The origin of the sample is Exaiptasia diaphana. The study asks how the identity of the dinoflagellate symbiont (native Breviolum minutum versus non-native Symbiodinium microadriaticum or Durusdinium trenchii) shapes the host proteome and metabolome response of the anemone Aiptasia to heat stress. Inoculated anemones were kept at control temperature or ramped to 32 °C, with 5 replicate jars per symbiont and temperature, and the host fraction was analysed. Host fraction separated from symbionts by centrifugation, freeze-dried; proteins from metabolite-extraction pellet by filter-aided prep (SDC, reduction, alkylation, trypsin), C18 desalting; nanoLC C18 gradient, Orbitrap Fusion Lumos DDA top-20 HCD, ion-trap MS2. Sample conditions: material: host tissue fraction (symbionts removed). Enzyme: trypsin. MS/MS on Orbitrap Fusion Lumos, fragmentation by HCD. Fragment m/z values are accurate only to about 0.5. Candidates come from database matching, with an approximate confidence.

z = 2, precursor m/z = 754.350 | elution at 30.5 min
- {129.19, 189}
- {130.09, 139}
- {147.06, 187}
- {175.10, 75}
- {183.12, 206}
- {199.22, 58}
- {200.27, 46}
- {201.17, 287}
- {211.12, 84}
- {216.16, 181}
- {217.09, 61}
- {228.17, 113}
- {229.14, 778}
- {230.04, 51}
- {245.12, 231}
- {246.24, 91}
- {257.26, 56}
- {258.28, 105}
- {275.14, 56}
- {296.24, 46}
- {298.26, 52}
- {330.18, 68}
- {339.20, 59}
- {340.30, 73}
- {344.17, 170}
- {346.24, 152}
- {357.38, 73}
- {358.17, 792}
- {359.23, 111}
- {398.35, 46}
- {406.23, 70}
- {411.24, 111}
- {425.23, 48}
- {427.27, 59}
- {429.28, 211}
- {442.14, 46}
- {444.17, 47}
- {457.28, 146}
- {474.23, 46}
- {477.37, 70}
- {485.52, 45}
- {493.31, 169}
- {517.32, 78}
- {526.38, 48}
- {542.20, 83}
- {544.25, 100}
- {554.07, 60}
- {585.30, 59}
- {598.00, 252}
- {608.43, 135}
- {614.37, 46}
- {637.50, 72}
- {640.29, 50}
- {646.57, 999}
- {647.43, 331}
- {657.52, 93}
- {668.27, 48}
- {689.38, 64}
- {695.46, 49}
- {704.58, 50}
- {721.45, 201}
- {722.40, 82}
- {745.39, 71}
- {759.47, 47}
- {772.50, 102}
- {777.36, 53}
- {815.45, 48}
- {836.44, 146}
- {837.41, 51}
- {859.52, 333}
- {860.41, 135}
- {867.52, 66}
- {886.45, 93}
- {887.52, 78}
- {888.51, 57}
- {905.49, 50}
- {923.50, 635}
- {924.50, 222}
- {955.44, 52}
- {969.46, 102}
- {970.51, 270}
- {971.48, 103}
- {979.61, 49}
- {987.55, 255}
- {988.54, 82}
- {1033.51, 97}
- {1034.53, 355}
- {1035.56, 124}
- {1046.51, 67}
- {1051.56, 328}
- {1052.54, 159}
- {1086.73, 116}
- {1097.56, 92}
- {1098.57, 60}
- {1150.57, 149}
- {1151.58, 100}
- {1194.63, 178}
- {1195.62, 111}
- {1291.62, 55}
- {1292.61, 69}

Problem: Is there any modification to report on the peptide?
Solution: Yes, it bears oxidation on M10.

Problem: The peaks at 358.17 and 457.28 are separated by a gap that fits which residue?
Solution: The residue mass of valine (V) is 99.07, which matches the gap of 99.11.

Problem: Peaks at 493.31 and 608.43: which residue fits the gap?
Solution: gap=115.12; residue=aspartate (D); residue mass=115.03

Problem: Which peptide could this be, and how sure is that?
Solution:
1. LDEVQSDLDM[Oxidation]AQK (0.99)

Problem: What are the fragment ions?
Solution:
- 129.19: y1-H2O
- 147.06: y1
- 201.17: a2
- 211.12: b2-H2O
- 229.14: b2
- 257.26: y2-H2O
- 258.28: y2-NH3
- 275.14: y2
- 330.18: a3
- 340.30: b3-H2O
- 346.24: y3
- 358.17: b3
- 359.23: b3 iso1
- 429.28: a4
- 457.28: b4
- 493.31: y4
- 526.38: y9++
- 585.30: b5
- 608.43: y5
- 721.45: y6
- 722.40: y6 iso1
- 745.39: precursor-H2O++
- 759.47: a7
- 836.44: y7
- 837.41: y7 iso1
- 905.49: y8-H2O
- 923.50: y8
- 924.50: y8 iso1
- 987.55: a9
- 1033.51: y9-H2O
- 1034.53: y9-NH3
- 1035.56: y9-NH3 iso1
- 1051.56: y9
- 1052.54: y9 iso1
- 1150.57: y10
- 1151.58: y10 iso1